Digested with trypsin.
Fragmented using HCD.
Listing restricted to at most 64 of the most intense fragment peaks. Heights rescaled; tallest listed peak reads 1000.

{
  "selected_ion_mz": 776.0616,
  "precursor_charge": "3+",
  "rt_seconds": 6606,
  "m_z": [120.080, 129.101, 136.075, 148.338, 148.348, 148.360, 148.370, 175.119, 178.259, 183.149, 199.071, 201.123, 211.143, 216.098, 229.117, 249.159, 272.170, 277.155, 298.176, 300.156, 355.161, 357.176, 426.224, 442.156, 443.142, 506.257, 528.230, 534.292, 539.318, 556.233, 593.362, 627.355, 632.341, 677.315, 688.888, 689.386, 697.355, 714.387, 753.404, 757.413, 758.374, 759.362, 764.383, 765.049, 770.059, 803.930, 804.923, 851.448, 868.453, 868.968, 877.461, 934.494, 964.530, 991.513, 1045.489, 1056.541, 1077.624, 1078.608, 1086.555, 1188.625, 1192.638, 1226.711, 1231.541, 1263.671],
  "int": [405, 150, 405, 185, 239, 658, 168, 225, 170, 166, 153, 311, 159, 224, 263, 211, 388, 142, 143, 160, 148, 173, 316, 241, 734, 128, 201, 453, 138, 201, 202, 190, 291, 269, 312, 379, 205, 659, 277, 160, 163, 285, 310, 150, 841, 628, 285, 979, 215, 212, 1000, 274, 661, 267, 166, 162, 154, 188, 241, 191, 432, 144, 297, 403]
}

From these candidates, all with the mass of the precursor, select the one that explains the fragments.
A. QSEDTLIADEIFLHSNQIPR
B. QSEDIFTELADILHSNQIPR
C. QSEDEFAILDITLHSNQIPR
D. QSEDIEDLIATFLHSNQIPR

Option B.

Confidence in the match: 0.99
Explained peaks:
* 877.461 = y15++
* 851.448 = y7
* 770.059 = precursor-H2O+++
* 443.142 = b4-NH3
* 964.530 = y8
* 714.387 = y6
* 803.930 = y14++
* 1192.638 = y10
* 120.080 = Imm-F
* 1263.671 = y11
* 272.170 = y2
* 689.386 = y12++ 13C
* 426.224 = y7++
* 688.888 = y12++
* 201.123 = internal-DI-CO
* 1231.541 = b11-H2O
* 632.341 = y11++
* 753.404 = y13++
* 991.513 = y17++
* 229.117 = internal-DI
* 442.156 = b4-H2O
* 175.119 = y1
* 216.098 = b2
* 868.453 = y15-H2O++
* 697.355 = y6-NH3
* 627.355 = y5
* 183.149 = internal-IP-CO
* 1045.489 = b9-H2O
* 300.156 = internal-LAD
* 211.143 = internal-IP
* 1077.624 = y9
* 199.071 = b2-NH3